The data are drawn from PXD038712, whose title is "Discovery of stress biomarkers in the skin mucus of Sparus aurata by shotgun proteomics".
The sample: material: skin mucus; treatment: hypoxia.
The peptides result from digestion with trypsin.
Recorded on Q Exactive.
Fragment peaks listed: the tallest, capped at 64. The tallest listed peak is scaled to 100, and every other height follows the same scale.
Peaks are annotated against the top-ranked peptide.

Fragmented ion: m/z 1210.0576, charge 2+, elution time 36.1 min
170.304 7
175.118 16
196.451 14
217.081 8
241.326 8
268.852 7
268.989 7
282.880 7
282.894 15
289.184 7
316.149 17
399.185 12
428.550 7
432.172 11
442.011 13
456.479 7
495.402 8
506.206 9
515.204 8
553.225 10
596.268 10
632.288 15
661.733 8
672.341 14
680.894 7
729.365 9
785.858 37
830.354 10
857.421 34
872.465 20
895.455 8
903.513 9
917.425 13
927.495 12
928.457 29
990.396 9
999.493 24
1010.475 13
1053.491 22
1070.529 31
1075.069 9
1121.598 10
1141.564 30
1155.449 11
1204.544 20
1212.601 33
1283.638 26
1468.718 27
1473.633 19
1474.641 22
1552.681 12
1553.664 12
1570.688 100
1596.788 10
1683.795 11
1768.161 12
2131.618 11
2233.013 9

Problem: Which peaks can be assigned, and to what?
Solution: 175.118 = y1+, 672.341 = y6+, 729.365 = y7+, 857.421 = y9+, 928.457 = y10+, 999.493 = y11+, 1070.529 = y12+, 1141.564 = y13+, 1212.601 = y14+, 1283.638 = y15+, 1468.718 = y17+, 1596.788 = y18+, 1683.795 = y19+, 506.206 = b5+, 990.396 = b10-H2O+, 1473.633 = b16-H2O+, 1474.641 = b16-H2O+ iso1

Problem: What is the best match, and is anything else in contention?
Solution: ETSSTETSQGQAAAAAAAGGPSGQQR, confident, 99%
Further peaks fit a co-eluting peptide: SEVTSGATDPPGDGETGENAEQAAK, 2+, precursor 1209.53. Ions: 217.081 = b2+, 289.184 = y3+, 316.149 = b3+, 632.288 = b7+, 917.425 = y9+, 1204.544 = y12+, 1570.688 = y16+